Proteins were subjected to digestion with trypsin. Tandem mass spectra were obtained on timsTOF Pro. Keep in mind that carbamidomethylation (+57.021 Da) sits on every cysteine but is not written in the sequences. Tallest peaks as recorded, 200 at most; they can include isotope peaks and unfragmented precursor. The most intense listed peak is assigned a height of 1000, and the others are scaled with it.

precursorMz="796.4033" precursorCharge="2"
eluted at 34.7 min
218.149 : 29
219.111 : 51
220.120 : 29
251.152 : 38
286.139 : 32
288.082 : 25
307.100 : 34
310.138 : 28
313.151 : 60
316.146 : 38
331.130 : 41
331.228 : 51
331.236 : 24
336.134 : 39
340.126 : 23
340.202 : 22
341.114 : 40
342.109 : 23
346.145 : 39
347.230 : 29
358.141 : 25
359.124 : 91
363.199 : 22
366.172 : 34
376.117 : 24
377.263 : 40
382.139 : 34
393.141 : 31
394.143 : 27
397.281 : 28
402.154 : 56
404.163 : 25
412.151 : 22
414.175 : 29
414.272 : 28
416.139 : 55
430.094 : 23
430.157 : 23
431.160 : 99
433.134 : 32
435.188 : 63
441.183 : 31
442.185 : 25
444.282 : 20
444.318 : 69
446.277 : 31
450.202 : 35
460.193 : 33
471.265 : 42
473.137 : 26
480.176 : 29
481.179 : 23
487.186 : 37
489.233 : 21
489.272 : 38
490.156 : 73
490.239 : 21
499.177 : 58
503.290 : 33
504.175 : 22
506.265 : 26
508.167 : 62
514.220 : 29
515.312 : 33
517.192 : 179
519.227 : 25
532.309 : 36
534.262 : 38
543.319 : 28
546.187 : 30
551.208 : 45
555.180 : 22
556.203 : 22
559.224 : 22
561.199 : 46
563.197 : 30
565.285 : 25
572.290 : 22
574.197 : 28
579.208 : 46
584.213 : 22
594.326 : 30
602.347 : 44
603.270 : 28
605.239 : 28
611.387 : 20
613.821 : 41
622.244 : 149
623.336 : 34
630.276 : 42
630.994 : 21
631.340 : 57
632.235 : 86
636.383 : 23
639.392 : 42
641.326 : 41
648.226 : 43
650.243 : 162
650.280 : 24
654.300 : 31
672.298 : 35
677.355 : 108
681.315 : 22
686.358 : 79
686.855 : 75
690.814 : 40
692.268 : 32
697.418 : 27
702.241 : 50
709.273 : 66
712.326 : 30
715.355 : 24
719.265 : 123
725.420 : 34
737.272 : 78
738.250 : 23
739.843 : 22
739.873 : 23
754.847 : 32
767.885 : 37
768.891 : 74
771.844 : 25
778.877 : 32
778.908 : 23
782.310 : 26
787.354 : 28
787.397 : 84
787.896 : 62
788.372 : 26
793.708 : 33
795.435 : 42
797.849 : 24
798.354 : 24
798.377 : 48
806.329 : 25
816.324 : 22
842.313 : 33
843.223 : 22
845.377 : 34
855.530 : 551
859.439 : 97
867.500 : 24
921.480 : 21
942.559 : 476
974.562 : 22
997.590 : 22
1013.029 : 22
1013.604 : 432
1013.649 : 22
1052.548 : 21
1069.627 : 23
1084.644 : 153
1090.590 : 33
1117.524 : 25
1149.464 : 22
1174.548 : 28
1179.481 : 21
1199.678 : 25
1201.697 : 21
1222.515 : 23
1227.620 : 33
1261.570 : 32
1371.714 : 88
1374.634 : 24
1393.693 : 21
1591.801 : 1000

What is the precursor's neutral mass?
Neutral mass = 2 × (m/z − 1.00728) = 1590.792 Da.

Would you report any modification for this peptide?
Yes; deamidation on N3.

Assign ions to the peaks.
  218.149 y(2) +AK
  331.236 y(3) +L
  444.318 y(4) +L
  855.530 y(8)
  942.559 y(9) +S
  1013.604 y(10) +A
  1084.644 y(11) +A
  1199.678 y(12) +D
  1371.714 y(14) +N(deam)G
  686.358 y(14)++
  767.885 y(15)++ +Y
  393.141 b(4)
  508.167 b(5) +D
  579.208 b(6) +A
  650.243 b(7) +A
  737.272 b(8) +S
  1261.570 b(13)
  1374.634 b(14) +L
  677.355 y(14)-H2O++
  376.117 b(4)-NH3
  490.156 b(5)-H2O
  561.199 b(6)-H2O
  632.235 b(7)-H2O
  719.265 b(8)-H2O
  816.324 b(9)-H2O
  480.176 a(5)
  551.208 a(6)
  622.244 a(7)
  709.273 a(8)
  787.397 precursor-H2O++
  1591.801 precursor
  286.139 int. SPT
  288.082 int. N(deam)GD
  313.151 int. PTN
  397.281 int. VLLA
  686.855 y(14)++ 13C
  787.896 precursor-H2O++ 13C

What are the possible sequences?
GYN(deam)GDAASPTNVLLAK (0.98)

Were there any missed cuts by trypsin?
It has none.

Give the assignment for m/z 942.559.
Ion: y(9). m/z: 942.559. Corresponds to the last 9 residues (SPTNVLLAK), charge 1+.